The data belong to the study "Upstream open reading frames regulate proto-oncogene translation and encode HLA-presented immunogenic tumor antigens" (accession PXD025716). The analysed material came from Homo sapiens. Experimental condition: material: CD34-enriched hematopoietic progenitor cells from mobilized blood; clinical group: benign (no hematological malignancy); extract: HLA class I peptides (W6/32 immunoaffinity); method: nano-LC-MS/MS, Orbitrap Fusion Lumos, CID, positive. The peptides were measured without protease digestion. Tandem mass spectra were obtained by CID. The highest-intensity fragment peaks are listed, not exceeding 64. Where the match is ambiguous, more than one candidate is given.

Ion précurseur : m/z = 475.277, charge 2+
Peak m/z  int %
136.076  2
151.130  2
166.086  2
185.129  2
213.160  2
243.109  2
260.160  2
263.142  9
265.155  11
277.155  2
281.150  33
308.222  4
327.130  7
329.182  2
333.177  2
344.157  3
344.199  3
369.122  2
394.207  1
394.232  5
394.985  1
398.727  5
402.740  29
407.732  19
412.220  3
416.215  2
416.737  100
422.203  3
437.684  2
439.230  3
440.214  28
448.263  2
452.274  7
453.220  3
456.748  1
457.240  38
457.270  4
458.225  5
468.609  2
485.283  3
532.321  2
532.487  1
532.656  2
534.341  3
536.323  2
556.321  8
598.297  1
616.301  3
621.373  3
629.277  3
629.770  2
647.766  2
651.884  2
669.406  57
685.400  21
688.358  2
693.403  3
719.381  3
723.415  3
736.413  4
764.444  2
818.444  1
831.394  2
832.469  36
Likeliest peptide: GRTGLALYV (65%); else VTQRALYV (20%); else something else (15%)
Explained peaks for the first candidate:
b8^2+ 416.737
b7 669.406
b8 832.469
y2 281.150
b8-18^2+ 407.732
b6 556.321
y3 394.232
b5 485.283
imm Y 136.076
LY internal 277.155
LA internal 185.129